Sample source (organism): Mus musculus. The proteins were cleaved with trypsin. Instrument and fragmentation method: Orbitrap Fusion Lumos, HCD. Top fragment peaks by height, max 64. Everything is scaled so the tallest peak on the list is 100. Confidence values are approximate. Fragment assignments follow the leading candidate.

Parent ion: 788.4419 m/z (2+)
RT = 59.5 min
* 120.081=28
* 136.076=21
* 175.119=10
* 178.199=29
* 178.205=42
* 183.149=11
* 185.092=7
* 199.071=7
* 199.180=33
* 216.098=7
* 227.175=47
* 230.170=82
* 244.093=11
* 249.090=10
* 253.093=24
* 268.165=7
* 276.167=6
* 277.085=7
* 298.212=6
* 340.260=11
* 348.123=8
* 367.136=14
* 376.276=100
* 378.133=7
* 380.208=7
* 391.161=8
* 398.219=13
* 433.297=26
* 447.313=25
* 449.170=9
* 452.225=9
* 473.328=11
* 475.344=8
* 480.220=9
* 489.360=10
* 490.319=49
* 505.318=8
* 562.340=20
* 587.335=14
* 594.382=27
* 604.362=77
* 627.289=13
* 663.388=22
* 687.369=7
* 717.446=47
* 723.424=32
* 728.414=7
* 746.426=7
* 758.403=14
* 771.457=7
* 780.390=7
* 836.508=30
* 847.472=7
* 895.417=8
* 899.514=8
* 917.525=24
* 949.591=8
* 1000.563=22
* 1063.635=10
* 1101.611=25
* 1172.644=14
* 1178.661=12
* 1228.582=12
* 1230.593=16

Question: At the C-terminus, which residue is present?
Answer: It is lysine (K).

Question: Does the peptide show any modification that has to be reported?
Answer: The answer is yes: a TMT 6/10/11-plex tag on K11.

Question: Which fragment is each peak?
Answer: y1 +K[+229.1629] = 376.276, y2 +A = 447.313, y3 +F = 594.382, y4 +E = 723.424, y5 +I = 836.508, y6 +I = 949.591, y7 +N = 1063.635, y8 +D = 1178.661, b3 +FLH = 398.219, b5 +DN = 627.289, b3-H2O = 380.208, int(HDN) = 367.136, int(LHDN) = 480.220, imm(F) = 120.081, cleaved tag = 230.170

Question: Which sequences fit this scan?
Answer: FLHDNIIEFAK[+229.1629] [confident, 99%]

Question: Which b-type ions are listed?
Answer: b3 and b5.